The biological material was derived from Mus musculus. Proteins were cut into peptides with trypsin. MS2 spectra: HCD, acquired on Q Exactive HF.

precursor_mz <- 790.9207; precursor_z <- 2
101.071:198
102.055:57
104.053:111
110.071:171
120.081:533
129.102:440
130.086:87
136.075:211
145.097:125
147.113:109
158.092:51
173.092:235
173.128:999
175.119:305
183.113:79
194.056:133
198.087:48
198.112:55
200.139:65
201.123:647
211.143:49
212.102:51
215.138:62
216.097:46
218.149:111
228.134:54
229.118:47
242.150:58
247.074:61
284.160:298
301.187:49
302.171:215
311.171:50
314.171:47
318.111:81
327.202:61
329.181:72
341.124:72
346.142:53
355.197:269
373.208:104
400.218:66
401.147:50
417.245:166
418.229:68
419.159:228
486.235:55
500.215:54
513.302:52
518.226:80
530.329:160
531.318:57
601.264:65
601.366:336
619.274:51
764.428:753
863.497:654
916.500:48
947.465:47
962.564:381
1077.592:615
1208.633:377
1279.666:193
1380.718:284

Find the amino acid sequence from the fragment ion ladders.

The neutral mass of the precursor (m/z 790.9207, 2+) is 1579.827 Da.

y series, C-terminal residue first, counted from water plus a proton (19.018):
y1 175.119: +156.101 = R
y ion 417.245: +242.126 = a gap, perhaps E + L/I, or K + N
y ion 530.329: +113.084 = L/I
y ion 601.366: +71.037 = A
y ion 764.428: +163.062 = Y
y ion 863.497: +99.069 = V
y ion 962.564: +99.067 = V
y ion 1077.592: +115.028 = D
y ion 1208.633: +131.041 = M
y ion 1279.666: +71.033 = A
y ion 1380.718: +101.052 = T
Gap from the last y ion to MH+: 200.12 = a gap, perhaps L/I + S, or T + V

b ions in order from the N-terminus, measured from a proton (1.007):
b2 201.123: +200.116 = a gap, perhaps L/I + S, or T + V
b3 302.171: +101.048 = T
b4 373.208: +71.037 = A
b6 619.274: +246.066 = a gap, perhaps D + M

These steps get as far as (200.116 Da)TAMDVVYAL(242.126 Da)R, leaving the gaps open. Any L could be I.

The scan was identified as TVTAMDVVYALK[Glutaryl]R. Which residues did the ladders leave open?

TV weighs 200.116, for the gap of 200.116.
K[Glutaryl] weighs 242.127, for the gap of 242.126.
The peptide's calculated mass is 1579.828 Da.

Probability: 90%
Interpreted peaks:
- M immonium, 104.053
- Y immonium, 136.075
- TA-CO internal, 145.097
- y1-NH3, 158.092
- TA internal, 173.092
- a2, 173.128
- y1, 175.119
- b2-H2O, 183.113
- b2, 201.123
- MD internal, 247.074
- b3-H2O, 284.160
- b3, 302.171
- DVV internal, 314.171
- AMD internal, 318.111
- MDV internal, 346.142
- b4-H2O, 355.197
- b4, 373.208
- y2-NH3, 400.218
- y2, 417.245
- TAMD internal, 419.159
- b5-H2O, 486.235
- y3-NH3, 513.302
- y3, 530.329
- b6-H2O, 601.264
- y4, 601.366
- b6, 619.274
- y5, 764.428
- y6, 863.497
- y7, 962.564
- y8, 1077.592
- y9, 1208.633
- y10, 1279.666
- y11, 1380.718